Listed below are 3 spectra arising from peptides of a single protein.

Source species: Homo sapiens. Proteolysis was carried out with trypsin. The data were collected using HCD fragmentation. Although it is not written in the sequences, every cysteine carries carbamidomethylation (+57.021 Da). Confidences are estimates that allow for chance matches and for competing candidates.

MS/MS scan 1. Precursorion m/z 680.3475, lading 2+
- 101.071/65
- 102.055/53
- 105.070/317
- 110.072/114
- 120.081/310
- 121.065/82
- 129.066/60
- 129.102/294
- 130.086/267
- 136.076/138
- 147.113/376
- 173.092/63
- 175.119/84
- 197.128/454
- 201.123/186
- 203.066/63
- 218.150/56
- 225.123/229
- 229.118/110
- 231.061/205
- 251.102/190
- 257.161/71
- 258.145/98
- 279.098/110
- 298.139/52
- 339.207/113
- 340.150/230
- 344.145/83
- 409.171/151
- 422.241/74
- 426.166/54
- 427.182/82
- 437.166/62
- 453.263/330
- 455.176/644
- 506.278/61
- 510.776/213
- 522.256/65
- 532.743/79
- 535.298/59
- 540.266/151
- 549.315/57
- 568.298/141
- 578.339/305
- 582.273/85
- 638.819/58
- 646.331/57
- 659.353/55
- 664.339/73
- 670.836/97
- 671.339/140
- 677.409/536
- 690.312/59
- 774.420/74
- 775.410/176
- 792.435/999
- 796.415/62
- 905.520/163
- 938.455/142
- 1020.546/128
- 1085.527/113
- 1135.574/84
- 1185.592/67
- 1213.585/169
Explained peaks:
- 147.113: y1 +K
- 422.241: y3 +FQ
- 578.339: y4 +R
- 677.409: y5 +V
- 339.207: y5++
- 792.435: y6 +D
- 905.520: y7 +I
- 453.263: y7++
- 1020.546: y8 +D
- 510.776: y8++
- 1135.574: y9 +D
- 225.123: b2 +(-17.03)-QI
- 340.150: b3 +D
- 455.176: b4 +D
- 938.455: b8
- 1085.527: b9 +F
- 1213.585: b10 +Q
- 129.102: y1-H2O
- 130.086: y1-NH3
- 257.161: y2-H2O
- 258.145: y2-NH3
- 774.420: y6-H2O
- 775.410: y6-NH3
- 437.166: b4-H2O
- 197.128: a2
- 427.182: a4
- 1185.592: a10
- 671.339: prec-H2O++
- 201.123: internal ID-CO
- 203.066: internal DD-CO
- 229.118: internal ID
- 231.061: internal DD
- 344.145: internal IDD
- 101.071: Imm-Q
- 120.081: Imm-F
Proposed peptides:
* (-17.03)-QIDDIDVRFQK (99%)

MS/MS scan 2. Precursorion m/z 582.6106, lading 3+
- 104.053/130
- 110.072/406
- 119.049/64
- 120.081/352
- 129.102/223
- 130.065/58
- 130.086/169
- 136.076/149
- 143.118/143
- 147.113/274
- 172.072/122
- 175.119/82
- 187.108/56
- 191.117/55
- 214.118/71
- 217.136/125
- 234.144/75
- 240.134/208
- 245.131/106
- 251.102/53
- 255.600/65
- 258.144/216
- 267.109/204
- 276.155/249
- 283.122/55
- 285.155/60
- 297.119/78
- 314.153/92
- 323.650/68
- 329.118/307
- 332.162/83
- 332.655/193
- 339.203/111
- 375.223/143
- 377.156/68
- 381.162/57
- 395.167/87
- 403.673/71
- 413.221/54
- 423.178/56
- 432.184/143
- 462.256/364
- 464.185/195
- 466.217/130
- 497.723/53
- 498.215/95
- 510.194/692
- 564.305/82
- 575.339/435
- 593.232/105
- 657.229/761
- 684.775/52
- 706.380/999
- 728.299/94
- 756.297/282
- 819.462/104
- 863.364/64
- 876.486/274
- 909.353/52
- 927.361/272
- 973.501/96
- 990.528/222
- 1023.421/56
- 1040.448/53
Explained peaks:
- 147.113: y1 +K
- 276.155: y2 +E
- 375.223: y3 +V
- 462.256: y4 +S
- 575.339: y5 +L
- 706.380: y6 +M
- 819.462: y7 +I
- 876.486: y8 +G
- 990.528: y9 +N
- 267.109: b2 +HE
- 395.167: b3 +Q
- 510.194: b4 +D
- 255.600: b4++
- 657.229: b5 +M(+15.99)
- 329.118: b5++
- 756.297: b6 +V
- 927.361: b8 +NG
- 464.185: b8++
- 1040.448: b9 +I
- 129.102: y1-H2O
- 130.086: y1-NH3
- 258.144: y2-H2O
- 973.501: y9-NH3
- 377.156: b3-H2O
- 593.232: b5-CH4SO
- 863.364: b8-CH4SO
- 909.353: b8-H2O
- 1023.421: b9-NH3
- 728.299: a6
- 172.072: internal NG
- 187.108: internal SV
- 214.118: internal VN
- 217.136: internal IM-CO
- 245.131: internal IM
- 285.155: internal NGI
- 314.153: internal MLS-H2O
- 332.162: internal MLS
- 104.053: Imm-M
- 110.072: Imm-H
Proposed peptides:
* HEQDM(+15.99)VNGIMLSVEK (99%)

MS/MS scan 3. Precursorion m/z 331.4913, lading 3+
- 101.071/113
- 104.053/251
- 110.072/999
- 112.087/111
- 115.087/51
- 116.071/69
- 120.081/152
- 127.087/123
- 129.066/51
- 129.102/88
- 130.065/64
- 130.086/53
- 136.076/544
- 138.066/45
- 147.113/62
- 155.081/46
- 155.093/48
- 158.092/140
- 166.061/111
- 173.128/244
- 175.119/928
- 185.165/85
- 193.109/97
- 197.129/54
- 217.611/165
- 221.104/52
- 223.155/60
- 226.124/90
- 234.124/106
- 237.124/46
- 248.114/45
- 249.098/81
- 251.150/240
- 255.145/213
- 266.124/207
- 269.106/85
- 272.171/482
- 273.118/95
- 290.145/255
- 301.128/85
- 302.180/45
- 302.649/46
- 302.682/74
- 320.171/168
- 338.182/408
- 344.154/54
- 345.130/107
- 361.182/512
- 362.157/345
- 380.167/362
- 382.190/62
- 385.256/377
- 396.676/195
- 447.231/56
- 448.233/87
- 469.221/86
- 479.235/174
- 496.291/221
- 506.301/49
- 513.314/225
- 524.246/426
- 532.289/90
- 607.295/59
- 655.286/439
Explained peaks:
- 175.119: y1 +R
- 290.145: y2 +N(+0.98)
- 361.182: y3 +A
- 524.246: y4 +Y
- 655.286: y5 +M
- 396.676: y6++ +H
- 338.182: b3 +SLH
- 469.221: b4 +M
- 158.092: y1-NH3
- 273.118: y2-NH3
- 344.154: y3-NH3
- 320.171: b3-H2O
- 173.128: a2
- 223.155: internal LH-CO
- 251.150: internal LH
- 269.106: internal HM
- 382.190: internal LHM
- 104.053: Imm-M
- 110.072: Imm-H
- 112.087: Imm-R-NH3
- 136.076: Imm-Y
Proposed peptides:
* SLHMYAN(+0.98)R (99%)

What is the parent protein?
Apolipoprotein B-100 (APOB, P04114).